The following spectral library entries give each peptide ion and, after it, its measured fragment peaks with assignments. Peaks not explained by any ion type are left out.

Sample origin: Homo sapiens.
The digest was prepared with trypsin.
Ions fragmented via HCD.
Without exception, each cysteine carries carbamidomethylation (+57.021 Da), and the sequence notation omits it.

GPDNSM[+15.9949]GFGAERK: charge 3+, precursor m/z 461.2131
120.0805 (71)(imm(F)) 127.0864 (53)(a2+) 129.1017 (9)(y1-H2O+) 130.0866 (3)(y1-NH3+) 147.1125 (5)(y1+) 152.1101 (3)(y2++) 155.0811 (20)(b2+) 202.0817 (4)(internal NS) 213.0863 (7)(internal PD) 230.0760 (6)(internal DN)
270.1088 (7)(b3+) 280.6607 (10)(y5++) 292.0977 (4)(internal SM[+15.9949]G) 303.2126 (6)(y2+) 317.1092 (5)(internal DNS) 327.1294 (4)(internal PDN) 354.1940 (7)(y6++) 382.7078 (4)(y7++) 442.2021 (17)(y12+++) 453.1719 (5)(b5-H2O+)
456.2234 (7)(y8++) 467.7362 (7)(y9-CH4SO++) 471.1829 (7)(b5+) 490.7308 (3)(y9-H2O++) 499.7394 (11)(y9++) 503.2929 (13)(y4+) 524.7607 (8)(y10-CH4SO++) 543.2920 (4)(y5-NH3+) 556.7575 (7)(y10++) 560.3137 (100)(y5+)
582.2745 (23)(y11-CH4SO++) 601.1931 (3)(b6-NH3+) 605.2705 (4)(y11-H2O++) 605.7648 (4)(y11-NH3++) 611.2419 (4)(b7-CH4SO+) 614.2738 (20)(y11++) 618.2169 (4)(b6+) 658.2106 (5)(b7-NH3+) 675.2375 (5)(b7+) 707.3817 (15)(y6+)
764.4027 (42)(y7+) 847.4432 (5)(y8-CH4SO+)
Est. probability: 0.90